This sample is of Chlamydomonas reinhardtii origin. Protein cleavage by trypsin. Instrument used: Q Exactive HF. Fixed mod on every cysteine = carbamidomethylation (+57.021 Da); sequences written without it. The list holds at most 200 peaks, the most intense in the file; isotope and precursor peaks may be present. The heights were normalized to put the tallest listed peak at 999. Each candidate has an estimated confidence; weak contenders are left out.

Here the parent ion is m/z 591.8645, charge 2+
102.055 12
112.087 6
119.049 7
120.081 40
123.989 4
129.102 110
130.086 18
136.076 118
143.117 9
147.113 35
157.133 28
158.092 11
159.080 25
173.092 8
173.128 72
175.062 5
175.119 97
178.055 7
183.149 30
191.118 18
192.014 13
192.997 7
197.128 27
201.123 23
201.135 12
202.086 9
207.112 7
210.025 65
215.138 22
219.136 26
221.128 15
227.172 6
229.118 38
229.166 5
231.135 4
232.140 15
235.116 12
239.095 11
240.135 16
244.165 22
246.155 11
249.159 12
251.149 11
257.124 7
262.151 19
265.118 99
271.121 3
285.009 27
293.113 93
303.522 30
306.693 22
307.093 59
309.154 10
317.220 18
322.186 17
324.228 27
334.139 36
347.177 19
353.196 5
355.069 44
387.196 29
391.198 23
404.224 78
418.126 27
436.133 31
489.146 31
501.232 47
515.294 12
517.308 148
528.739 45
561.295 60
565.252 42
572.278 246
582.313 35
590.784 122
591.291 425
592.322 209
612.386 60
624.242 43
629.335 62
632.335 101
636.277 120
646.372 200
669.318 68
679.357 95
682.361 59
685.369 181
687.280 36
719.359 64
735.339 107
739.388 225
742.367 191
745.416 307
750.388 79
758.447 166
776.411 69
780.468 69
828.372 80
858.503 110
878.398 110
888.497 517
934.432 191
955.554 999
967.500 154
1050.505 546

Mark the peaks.
| m/z | ion |
|---|---|
| 175.119 | y1 |
| 262.151 | y2 |
| 391.198 | y3 |
| 561.295 | y5 |
| 632.335 | y6 |
| 745.416 | y7 |
| 858.503 | y8 |
| 955.554 | y9 |
| 158.092 | y1-NH3 |
| 324.228 | internal PLL |
| 102.055 | E immonium |
| 112.087 | R-NH3 immonium |

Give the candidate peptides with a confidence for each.
  VKPLLAAVESR, secure

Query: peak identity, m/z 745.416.
m/z 745.416 is assigned as y7, that is, the last 7 residues (LAAVESR), charge 1+.

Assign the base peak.
m/z 955.554 is identified as y9, representing the last 9 residues (PLLAAVESR), charge 1+.

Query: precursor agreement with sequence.
The calculated m/z equals 591.8639; accordingly, the error equals +1.0 ppm.

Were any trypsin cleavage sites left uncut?
There are none.